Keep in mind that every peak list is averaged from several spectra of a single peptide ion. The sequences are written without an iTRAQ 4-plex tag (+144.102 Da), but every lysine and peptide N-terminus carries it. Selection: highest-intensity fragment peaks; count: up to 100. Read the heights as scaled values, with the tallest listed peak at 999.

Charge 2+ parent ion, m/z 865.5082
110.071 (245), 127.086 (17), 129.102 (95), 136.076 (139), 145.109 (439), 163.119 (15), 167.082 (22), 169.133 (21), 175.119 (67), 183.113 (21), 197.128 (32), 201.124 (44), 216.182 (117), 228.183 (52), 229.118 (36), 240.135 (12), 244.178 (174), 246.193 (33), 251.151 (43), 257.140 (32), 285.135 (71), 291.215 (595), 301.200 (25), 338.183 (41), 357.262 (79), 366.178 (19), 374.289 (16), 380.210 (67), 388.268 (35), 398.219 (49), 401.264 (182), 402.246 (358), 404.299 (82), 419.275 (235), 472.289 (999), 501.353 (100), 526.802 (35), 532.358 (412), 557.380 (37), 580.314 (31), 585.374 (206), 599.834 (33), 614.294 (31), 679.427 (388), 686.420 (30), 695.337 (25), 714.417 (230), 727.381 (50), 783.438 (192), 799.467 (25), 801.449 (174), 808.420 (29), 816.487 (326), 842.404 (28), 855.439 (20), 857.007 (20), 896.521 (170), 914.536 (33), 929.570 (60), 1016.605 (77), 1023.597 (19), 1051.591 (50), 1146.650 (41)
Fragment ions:
m/z 110.071: Imm-H
m/z 145.109: whole tag
m/z 183.113: int SI-H2O
m/z 201.124: int SI
m/z 216.182: a1
m/z 229.118: int LD
m/z 244.178: b1
m/z 251.151: int IH
m/z 257.140: int HF-CO
m/z 285.135: int HF
m/z 291.215: y1
m/z 338.183: int SIH
m/z 357.262: b2
m/z 398.219: int IHF
m/z 401.264: y2-H2O
m/z 402.246: y2-NH3
m/z 419.275: y2
m/z 472.289: b3
m/z 532.358: y3
m/z 557.380: a4
m/z 585.374: b4
m/z 599.834: b9(2+)
m/z 679.427: y4
m/z 686.420: a5
m/z 714.417: b5
m/z 783.438: b6-H2O
m/z 799.467: y5-NH3
m/z 801.449: b6
m/z 816.487: y5
m/z 896.521: b7-H2O
m/z 914.536: b7
m/z 929.570: y6
m/z 1016.605: y7
m/z 1023.597: a8
m/z 1051.591: b8
Peptide call: VLDLESIHFIQK (99%)
Molecular formula: C75[13C]6H132N18[15N]2O21; Explained intensity: 84%

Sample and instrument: The sample was taken from Plasmodium falciparum. For these spectra the fragmentation method was HCD.